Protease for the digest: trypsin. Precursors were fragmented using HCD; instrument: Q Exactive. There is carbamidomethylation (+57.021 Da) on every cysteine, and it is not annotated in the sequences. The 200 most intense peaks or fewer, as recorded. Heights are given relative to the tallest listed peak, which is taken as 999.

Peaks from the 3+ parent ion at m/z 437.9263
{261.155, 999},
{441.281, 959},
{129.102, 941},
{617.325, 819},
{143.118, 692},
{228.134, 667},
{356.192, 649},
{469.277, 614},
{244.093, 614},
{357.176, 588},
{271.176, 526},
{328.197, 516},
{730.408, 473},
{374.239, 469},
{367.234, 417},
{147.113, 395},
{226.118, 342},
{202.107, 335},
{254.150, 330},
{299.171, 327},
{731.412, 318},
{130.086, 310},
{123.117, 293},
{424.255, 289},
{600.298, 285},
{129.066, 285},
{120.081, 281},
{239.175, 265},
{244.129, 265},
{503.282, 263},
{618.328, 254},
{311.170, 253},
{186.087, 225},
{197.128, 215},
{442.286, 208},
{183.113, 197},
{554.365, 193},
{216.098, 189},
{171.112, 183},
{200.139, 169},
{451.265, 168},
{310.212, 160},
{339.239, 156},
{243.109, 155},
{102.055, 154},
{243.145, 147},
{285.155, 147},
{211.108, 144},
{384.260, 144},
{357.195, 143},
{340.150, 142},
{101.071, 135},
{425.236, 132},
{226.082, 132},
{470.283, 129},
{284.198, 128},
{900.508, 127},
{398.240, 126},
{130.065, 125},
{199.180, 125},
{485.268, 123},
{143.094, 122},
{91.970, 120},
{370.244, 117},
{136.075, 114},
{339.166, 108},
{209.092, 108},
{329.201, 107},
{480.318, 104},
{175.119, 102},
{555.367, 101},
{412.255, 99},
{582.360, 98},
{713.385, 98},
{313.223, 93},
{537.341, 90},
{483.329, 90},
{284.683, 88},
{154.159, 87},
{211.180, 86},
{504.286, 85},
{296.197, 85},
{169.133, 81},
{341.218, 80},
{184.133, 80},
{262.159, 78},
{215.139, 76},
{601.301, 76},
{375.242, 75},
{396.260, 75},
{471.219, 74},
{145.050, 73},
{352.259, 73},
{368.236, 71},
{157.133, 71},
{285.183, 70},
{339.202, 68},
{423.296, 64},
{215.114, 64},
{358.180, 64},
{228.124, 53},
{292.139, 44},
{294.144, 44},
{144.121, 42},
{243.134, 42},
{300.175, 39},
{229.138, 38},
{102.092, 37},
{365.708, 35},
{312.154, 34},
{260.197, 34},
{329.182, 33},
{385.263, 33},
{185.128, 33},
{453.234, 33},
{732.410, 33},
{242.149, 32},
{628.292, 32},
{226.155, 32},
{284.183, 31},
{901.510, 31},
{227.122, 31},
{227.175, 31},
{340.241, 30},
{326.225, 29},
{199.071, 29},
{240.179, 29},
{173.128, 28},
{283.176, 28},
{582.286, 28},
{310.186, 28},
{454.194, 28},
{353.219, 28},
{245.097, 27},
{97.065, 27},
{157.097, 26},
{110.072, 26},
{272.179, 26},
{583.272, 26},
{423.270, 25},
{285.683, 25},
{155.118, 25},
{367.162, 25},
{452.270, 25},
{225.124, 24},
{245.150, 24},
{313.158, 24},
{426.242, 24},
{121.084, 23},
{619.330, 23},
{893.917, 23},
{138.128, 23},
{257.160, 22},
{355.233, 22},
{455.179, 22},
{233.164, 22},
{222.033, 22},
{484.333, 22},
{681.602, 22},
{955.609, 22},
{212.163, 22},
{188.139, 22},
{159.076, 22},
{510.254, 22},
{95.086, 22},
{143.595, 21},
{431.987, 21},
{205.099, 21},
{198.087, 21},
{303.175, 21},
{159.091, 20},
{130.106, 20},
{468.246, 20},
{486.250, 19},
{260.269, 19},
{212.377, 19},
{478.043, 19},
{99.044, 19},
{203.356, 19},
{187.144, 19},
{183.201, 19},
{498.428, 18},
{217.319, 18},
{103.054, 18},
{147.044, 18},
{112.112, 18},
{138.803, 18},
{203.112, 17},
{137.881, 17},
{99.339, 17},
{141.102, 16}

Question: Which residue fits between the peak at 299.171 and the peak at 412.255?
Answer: The gap is 113.084, which matches leucine or isoleucine (L/I), residue mass 113.084.

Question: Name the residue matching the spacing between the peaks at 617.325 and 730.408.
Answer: Gap of 113.083 observed, consistent with residue mass 113.084 for leucine or isoleucine (L/I).

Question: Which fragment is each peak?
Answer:
- 147.113: y1
- 261.155: y2
- 374.239: y3
- 503.282: y4
- 617.325: y5
- 730.408: y6
- 365.708: y6(2+)
- 900.508: y8
- 129.066: b2
- 186.087: b3
- 299.171: b4
- 412.255: b5
- 469.277: b6
- 582.360: b7
- 129.102: y1-18
- 130.086: y1-17
- 243.145: y2-18
- 244.129: y2-17
- 485.268: y4-18
- 486.250: y4-17
- 600.298: y5-17
- 713.385: y6-17
- 451.265: b6-18
- 101.071: a2
- 271.176: a4
- 384.260: a5
- 441.281: a6
- 554.365: a7
- 228.134: internal GGI
- 284.198: internal GIL
- 339.166: internal LNE-18
- 341.218: internal ILN
- 357.176: internal LNE
- 398.240: internal GILN
- 471.219: internal NELN
- 102.055: imm E
- 130.106: y1-18+i
- 229.138: internal GGI+i
- 262.159: y2+i
- 272.179: a4+i
- 300.175: b4+i
- 358.180: internal LNE+i
- 375.242: y3+i
- 385.263: a5+i
- 442.286: a6+i
- 452.270: b6-18+i
- 470.283: b6+i
- 504.286: y4+i
- 555.367: a7+i
- 601.301: y5-17+i
- 618.328: y5+i
- 619.330: y5+2i
- 731.412: y6+i
- 732.410: y6+2i
- 901.510: y8+i

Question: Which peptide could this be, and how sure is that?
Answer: AGGILGILNELNK, probability 99%

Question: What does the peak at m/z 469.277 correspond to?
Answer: m/z 469.277 = b6; the first 6 residues (AGGILG), charge 1+.

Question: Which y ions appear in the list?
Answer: y1, y2, y3, y4, y5, y6 and y8.

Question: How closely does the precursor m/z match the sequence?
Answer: Theoretical m/z = 437.9259, thus error = +1.0 ppm.

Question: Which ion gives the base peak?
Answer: The ion at m/z 261.155 is y2, corresponding to the last 2 residues (NK), charge 1+.